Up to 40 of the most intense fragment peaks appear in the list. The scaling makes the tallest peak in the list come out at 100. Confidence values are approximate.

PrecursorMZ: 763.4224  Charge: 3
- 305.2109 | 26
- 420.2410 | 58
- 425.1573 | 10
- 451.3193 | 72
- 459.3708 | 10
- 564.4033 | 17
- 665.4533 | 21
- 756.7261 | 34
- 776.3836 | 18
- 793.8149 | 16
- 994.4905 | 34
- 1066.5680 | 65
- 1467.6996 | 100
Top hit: (tmtpro)-DNNQFASASLDRTIK(tmtpro)
Certainty: secure
Modified residues: a TMTpro tag on the N-terminus and a TMTpro tag on K15; Formula: C86[13C]14H164N24[15N]4O32; Theoretical neutral mass: 2287.2418 Da; Share of listed intensity explained: 67%; Bond coverage: 7 of 14; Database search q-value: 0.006
Fragment annotation: y1 (451.3193) | y2 (564.4033) | y3 (665.4533) | b1 (420.2410) | b4 (776.3836) | b6 (994.4905) | b11 (1467.6996)

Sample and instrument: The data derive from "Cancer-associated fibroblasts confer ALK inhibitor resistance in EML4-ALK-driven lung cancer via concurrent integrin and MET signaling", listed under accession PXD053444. Species sampled: Homo sapiens. Conditions of this sample: run type: fraction series; extract: whole proteome (no phospho-enrichment); tmt channels: vehicle (DMSO) or ALK inhibitor (AL1), monoculture or coculture with fibroblasts, 4 replicates each; fraction: 14. Digestion enzyme: trypsin. Recorded on Q Exactive.